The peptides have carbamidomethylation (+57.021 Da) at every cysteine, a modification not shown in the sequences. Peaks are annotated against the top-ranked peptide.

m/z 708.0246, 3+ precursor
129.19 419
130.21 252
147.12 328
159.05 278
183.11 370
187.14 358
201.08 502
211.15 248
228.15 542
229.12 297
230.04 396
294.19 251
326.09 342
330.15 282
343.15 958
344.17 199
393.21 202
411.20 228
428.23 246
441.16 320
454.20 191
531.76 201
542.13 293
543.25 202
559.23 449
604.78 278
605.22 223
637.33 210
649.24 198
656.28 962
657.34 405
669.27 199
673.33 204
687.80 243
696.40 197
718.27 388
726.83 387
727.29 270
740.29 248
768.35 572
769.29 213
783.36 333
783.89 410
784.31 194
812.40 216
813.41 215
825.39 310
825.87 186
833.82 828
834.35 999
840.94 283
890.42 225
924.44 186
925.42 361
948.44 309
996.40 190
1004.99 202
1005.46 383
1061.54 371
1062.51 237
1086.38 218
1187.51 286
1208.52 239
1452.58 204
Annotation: [(147.12, "y1+ +K"), (294.19, "y2+ +F"), (441.16, "y3+ +F"), (768.35, "y6+ +PET"), (924.44, "y7+ +R"), (1208.52, "y9+ +FH"), (604.78, "y9++"), (1452.58, "y11+ +DE"), (727.29, "y11++"), (783.89, "y12++ +L"), (834.35, "y13++ +T"), (890.42, "y14++ +I"), (948.44, "y15++ +D"), (1005.46, "y16++ +N"), (228.15, "b2+ +LN"), (343.15, "b3+ +D"), (393.21, "b7++"), (129.19, "y1-H2O+"), (211.15, "b2-NH3+"), (326.09, "b3-NH3+"), (428.23, "a4+"), (1061.54, "y8+ or b9+"), (769.29, "y6+ isotope")]
Candidate: LNDITLDEFHRPETFFK 99%
Mods: none | Precursor mass error: -0.5 ppm | Bond coverage: 13 of 16 | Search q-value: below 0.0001 | Protein: NADH ubiquinone oxidoreductase, 20 kDa subunit (Tery_3369, Q10Z53) | Location: 180-196 | Order taken from the database: F9-H10, P12-T14

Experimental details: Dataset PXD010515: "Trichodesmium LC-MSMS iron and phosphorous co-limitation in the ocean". The sample material stems from Trichodesmium erythraeum IMS101. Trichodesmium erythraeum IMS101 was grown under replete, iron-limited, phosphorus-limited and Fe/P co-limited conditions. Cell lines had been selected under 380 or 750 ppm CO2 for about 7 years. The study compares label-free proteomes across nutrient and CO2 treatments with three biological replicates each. Recorded for this sample: strain: IMS101. Proteins were digested with trypsin. Instrument: Orbitrap Fusion. Low-resolution MS/MS; allow 0.5 m/z on fragment masses.